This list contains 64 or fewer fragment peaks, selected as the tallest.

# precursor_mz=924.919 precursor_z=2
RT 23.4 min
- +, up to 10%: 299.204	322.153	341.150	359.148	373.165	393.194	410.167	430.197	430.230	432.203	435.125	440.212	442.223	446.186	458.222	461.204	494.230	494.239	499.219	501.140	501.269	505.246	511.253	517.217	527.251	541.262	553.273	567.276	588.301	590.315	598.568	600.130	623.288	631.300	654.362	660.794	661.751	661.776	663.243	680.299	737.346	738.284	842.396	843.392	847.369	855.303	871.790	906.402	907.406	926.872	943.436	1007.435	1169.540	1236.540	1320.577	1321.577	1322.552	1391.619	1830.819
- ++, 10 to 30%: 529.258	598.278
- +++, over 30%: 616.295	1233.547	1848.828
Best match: GVSDVASPETPEGETAM(ox)R [99%]
Modifications: oxidation on M17
Formula: C74H121N21O32S
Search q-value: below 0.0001
Organism: Caulobacter vibrioides
Precursor neutral mass: 1847.823 Da
Order not shown by the fragments: G1-V5, P8-E9, P11-E12, M17-R18
Labelled peaks: 322.153: y2, 393.194: y3, 494.239: y4, 623.288: y5, 680.299: y6, 906.402: y8, 1007.435: y9, 1233.547: y11, 1320.577: y12, 660.794: y12^2, 1391.619: y13, 458.222: b5, 529.258: b6, 616.295: b7, 842.396: b9, 943.436: b10, 1169.540: b12, 341.150: b4-H2O, 440.212: b5-H2O, 511.253: b6-H2O, 598.278: b7-H2O, 430.230: a5, 501.269: a6, 588.301: a7, 1848.828: precursor, 1321.577: y12 isotope

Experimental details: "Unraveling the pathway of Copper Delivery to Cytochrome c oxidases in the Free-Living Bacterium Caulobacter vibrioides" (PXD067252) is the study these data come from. Derived from Caulobacter vibrioides NA1000. Sample conditions: strain: NA1000; material: whole cells. Proteins were subjected to digestion with trypsin. Note that the instrument was timsTOF Pro.